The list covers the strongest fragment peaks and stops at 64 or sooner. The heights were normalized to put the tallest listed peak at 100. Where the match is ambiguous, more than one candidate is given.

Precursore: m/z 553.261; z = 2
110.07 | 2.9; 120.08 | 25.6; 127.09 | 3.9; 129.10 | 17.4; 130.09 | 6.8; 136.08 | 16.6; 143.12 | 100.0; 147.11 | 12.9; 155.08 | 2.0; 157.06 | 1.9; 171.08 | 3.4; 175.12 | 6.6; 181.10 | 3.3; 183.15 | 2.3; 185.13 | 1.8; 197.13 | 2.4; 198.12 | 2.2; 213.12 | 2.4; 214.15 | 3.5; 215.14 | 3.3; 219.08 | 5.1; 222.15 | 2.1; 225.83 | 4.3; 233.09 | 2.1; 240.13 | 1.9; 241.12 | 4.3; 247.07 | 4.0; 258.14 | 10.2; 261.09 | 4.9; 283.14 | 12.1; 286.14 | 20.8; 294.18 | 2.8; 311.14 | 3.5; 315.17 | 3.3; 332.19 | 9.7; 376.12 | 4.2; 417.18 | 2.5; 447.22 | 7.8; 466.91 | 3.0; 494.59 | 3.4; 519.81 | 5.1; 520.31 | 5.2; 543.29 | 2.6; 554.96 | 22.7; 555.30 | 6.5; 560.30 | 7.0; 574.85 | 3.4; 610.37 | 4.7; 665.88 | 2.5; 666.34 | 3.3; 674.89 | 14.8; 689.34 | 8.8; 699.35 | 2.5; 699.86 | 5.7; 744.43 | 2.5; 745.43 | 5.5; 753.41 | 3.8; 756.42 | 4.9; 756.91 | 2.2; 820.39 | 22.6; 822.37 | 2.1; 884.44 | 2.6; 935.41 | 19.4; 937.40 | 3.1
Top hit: [+57.0215]-LDMEIDGQK
Posterior probability: 0.85
Elemental formula: C45H76N12O18S
Backbone bonds with an ion: 7 of 8
Protein's organism: Homo sapiens
Measured neutral mass: 1104.507 Da
Assigned peaks: 147.11 [y1], 332.19 [y3], 447.22 [y4], 560.30 [y5], 689.34 [y6], 820.39 [y7], 935.41 [y8], 286.14 [b2], 417.18 [b3], 129.10 [y1-H2O], 130.09 [y1-NH3], 315.17 [y3-NH3], 143.12 [a1], 258.14 [a2], 219.08 [int(DM-CO)], 233.09 [int(ME-CO)], 247.07 [int(DM)], 261.09 [int(ME)], 376.12 [int(DME)]

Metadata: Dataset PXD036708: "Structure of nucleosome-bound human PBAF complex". Biological source: Homo sapiens. Sample conditions: strain: Expi293F; material: purified recombinant PBAF complex bound to acetylated nucleosome; treatment: DSS cross-linking with ADP-BeF3. Protease: trypsin. The instrument in this experiment was Q Exactive; ions were fragmented by HCD.